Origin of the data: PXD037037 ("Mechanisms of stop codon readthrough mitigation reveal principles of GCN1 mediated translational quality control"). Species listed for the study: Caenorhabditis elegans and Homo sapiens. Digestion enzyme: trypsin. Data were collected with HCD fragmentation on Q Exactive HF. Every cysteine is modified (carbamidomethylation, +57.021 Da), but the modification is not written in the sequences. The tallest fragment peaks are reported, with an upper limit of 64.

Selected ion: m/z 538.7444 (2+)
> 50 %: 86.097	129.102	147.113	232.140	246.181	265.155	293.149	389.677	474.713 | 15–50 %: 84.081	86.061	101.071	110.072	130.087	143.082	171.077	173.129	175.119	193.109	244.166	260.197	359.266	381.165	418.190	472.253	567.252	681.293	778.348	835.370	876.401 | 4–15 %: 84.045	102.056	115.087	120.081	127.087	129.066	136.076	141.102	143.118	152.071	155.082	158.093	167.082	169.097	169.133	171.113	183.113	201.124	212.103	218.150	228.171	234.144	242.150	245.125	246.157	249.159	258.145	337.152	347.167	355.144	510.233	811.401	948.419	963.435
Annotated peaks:
m/z 175.119: y1
m/z 232.140: y2
m/z 347.167: y3
m/z 681.293: y6
m/z 778.348: y7
m/z 389.677: y7²⁺
m/z 835.370: y8
m/z 418.190: y8²⁺
m/z 948.419: y9
m/z 474.713: y9²⁺
m/z 129.066: b2
m/z 510.233: b6
m/z 567.252: b7
m/z 158.093: y1-NH3
m/z 381.165: y7-NH3²⁺
m/z 101.071: a2
m/z 136.076: immonium Y
Sequence: GAP[Oxidation]GPNGYDGR
Probability correct: 90%
Modifications: oxidation on P3 | Precursor mass error: +5.5 ppm | Intensity explained: 29% | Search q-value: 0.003 | Protein match: Collagen alpha-2(IV) chain (let-2, P17140) | Protein positions: 504-514 | Taxon: Caenorhabditis elegans | Precursor neutral mass: 1075.474 Da | Residues the ladder does not order: G1-A2